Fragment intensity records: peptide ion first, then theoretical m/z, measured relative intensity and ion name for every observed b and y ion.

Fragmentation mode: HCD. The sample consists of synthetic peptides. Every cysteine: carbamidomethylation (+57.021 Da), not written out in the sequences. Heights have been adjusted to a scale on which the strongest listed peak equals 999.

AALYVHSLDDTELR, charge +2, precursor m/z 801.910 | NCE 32
#1 (143.081 60) [b2]
#2 (175.119 110) [y1]
#3 (256.166 639) [b3]
#4 (288.203 270) [y2]
#5 (417.246 20) [y3]
#6 (419.229 290) [b4]
#7 (518.293 420) [y4]
#8 (543.267 400) [b10++]
#9 (592.799 80) [y10++]
#10 (633.320 220) [y5]
#11 (655.356 130) [b6]
#12 (674.331 120) [y11++]
#13 (730.873 80) [y12++]
#14 (742.388 60) [b7]
#15 (748.347 150) [y6]
#16 (766.391 20) [y13++]
#17 (861.431 250) [y7]
#18 (948.463 869) [y8]
#19 (970.499 30) [b9]
#20 (1085.522 999) [y9]
#21 (1184.591 310) [y10]
#22 (1186.574 50) [b11]
#23 (1315.616 30) [b12]
#24 (1347.654 110) [y11]

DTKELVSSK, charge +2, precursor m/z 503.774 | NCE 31
#1 (147.113 969) [y1]
#2 (217.082 160) [b2]
#3 (234.145 150) [y2]
#4 (321.177 310) [y3]
#5 (395.737 470) [y7++]
#6 (420.245 130) [y4]
#7 (446.261 999) [y8++]
#8 (533.329 220) [y5]
#9 (587.304 90) [b5]
#10 (662.372 599) [y6]
#11 (790.467 260) [y7]

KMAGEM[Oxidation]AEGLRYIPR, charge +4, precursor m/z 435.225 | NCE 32
#1 (175.119 110) [y1]
#2 (260.143 30) [b2]
#3 (272.172 140) [y2]
#4 (331.180 60) [b3]
#5 (332.643 40) [b6++]
#6 (352.714 30) [y5++]
#7 (385.256 30) [y3]
#8 (388.201 90) [b4]
#9 (409.256 20) [y6++]
#10 (437.767 579) [y7++]
#11 (502.288 500) [y8++]
#12 (517.244 310) [b5]
#13 (537.266 10) [y14+++]
#14 (537.806 999) [y9++]
#15 (548.319 90) [y4]
#16 (611.324 100) [y10++]
#17 (664.279 50) [b6]
#18 (704.356 10) [y12++]
#19 (735.316 20) [b7]

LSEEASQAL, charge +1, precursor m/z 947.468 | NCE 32
#1 (132.102 339) [y1]
#2 (201.123 679) [b2]
#3 (203.139 113) [y2]
#4 (330.166 471) [b3]
#5 (331.198 320) [y3]
#6 (418.230 226) [y4]
#7 (459.209 999) [b4]
#8 (489.267 113) [y5]
#9 (530.246 867) [b5]
#10 (617.278 339) [b6]
#11 (745.336 415) [b7]
#12 (816.373 509) [b8]